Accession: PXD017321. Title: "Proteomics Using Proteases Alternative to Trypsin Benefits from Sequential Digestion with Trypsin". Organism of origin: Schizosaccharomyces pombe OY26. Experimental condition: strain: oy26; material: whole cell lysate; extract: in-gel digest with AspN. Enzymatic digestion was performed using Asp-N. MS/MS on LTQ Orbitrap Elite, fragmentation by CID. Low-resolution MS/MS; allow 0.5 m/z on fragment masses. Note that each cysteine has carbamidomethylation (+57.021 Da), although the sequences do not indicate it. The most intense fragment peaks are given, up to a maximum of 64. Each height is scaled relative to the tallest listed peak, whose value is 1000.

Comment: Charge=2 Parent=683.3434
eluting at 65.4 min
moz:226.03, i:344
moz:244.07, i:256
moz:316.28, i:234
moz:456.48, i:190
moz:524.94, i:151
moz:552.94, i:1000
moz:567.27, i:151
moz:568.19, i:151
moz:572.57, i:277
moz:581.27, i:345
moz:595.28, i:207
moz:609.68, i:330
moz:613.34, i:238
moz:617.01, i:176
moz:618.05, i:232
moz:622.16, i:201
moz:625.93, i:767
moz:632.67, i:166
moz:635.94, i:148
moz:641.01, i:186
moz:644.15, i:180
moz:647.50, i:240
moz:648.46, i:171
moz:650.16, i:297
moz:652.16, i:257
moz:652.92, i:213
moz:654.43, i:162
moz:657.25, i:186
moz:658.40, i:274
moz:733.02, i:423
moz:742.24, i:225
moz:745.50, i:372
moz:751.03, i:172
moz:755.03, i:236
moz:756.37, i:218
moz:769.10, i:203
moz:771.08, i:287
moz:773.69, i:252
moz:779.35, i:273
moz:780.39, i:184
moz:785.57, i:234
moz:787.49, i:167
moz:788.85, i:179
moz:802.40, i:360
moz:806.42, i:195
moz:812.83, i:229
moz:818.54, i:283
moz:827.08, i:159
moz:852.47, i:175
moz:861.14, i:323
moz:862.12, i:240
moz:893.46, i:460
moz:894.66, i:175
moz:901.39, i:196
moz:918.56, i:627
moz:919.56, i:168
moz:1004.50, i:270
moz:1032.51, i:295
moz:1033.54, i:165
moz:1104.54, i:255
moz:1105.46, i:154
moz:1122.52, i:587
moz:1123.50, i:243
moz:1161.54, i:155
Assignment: DKTQGKFINEW 0.99
Mods: none
Elemental formula: C62H92N16O19
Theoretical neutral mass: 1364.6725 Da
Precursor mass error: -0.2 ppm
Share of listed intensity explained: 41%
Species: Schizosaccharomyces pombe
Peak identities: 552.94 [y9-H2O^2+]; 625.93 [y10^2+]; 918.56 [b8]; 1122.52 [y9]; 893.46 [y7]; 581.27 [b10^2+]; 226.03 [b2-H2O]; 1032.51 [b9]; 658.40 [b6]; 1004.50 [y8-NH3 or a9]; 244.07 [b2]; 1104.54 [y9-H2O]; 1123.50 [y9 isotope]; 901.39 [b8-NH3]; 894.66 [y7 isotope]; 919.56 [b8 isotope]; 787.49 [b7-H2O]; 1033.54 [b9 isotope]; 1161.54 [b10]; 1105.46 [y9-H2O isotope]